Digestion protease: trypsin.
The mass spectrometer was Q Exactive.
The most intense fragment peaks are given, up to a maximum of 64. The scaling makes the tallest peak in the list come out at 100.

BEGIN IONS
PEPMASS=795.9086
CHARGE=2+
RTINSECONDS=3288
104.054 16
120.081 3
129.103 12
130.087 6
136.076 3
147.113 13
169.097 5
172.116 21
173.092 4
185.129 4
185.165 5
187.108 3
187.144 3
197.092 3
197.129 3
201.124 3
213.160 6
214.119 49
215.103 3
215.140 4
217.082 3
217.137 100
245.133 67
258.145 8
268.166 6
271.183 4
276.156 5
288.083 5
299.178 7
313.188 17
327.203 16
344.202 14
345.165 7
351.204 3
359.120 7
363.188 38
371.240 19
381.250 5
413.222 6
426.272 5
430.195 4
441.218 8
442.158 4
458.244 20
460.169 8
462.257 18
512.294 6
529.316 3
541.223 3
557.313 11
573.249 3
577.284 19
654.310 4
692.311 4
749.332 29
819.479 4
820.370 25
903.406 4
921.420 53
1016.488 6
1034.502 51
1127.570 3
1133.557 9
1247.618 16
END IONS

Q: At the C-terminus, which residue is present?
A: Lysine (K).

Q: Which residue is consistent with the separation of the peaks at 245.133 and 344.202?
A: Observed 99.069, residue mass 99.068, matched to valine (V).

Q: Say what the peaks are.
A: 104.054 imm. M; 129.103 y1-H2O; 130.087 y1-NH3; 147.113 y1; 169.097 internal VS-H2O; 173.092 internal TA; 185.165 internal LV-CO; 187.108 internal VS; 187.144 internal LT-CO; 197.129 internal LT-H2O; 213.160 internal LV; 214.119 internal VN; 215.103 internal DV; 215.140 internal LT; 217.082 internal SE; 217.137 a2; 245.133 b2; 258.145 y2-H2O; 276.156 y2; 288.083 internal GDD; 313.188 internal VNV; 327.203 internal LVN; 344.202 b3; 359.120 internal AGDD; 363.188 y3; 426.272 internal LVNV; 441.218 b4-NH3; 458.244 b4; 462.257 y4; 529.316 a5; 557.313 b5; 577.284 y5; 692.311 y6; 749.332 y7; 820.370 y8; 903.406 y9-H2O; 921.420 y9; 1016.488 y10-H2O; 1034.502 y10; 1247.618 y12

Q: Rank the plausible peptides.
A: MLVNVLTAGDDVSEK (0.99)

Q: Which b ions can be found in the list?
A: b2, b3, b4 and b5.

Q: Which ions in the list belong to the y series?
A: y1, y2, y3, y4, y5, y6, y7, y8, y9, y10 and y12.

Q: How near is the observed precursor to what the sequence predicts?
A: The error is +3.5 ppm, given a calculated m/z of 795.9058.